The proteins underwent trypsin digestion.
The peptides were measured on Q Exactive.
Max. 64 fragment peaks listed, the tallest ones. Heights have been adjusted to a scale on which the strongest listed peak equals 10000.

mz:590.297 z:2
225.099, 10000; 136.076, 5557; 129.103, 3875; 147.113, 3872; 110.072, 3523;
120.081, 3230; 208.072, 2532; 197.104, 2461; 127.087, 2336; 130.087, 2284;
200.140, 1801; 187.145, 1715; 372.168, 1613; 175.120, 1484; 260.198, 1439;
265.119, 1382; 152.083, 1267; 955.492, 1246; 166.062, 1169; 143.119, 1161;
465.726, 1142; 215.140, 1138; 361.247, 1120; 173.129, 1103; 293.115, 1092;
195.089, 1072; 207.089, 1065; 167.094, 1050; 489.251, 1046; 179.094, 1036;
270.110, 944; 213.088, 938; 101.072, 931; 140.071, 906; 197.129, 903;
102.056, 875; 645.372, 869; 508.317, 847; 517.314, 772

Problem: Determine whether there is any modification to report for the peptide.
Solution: No, none to report.

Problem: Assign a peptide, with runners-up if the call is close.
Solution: SHFNADFTLK (prob. 99%)

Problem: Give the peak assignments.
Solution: {"y1+ +K": 147.113, "y2+ +L": 260.198, "y3+ +T": 361.247, "y4+ +F": 508.317, "y8+": 955.492, "b2+ +SH": 225.099, "b3+ +F": 372.168, "y1-H2O+": 129.103, "y1-NH3+": 130.087, "b2-H2O+": 207.089, "a2+": 197.104, "internal TL-CO": 187.145, "internal TL-H2O": 197.129, "internal TL": 215.140, "immonium H": 110.072, "immonium F": 120.081}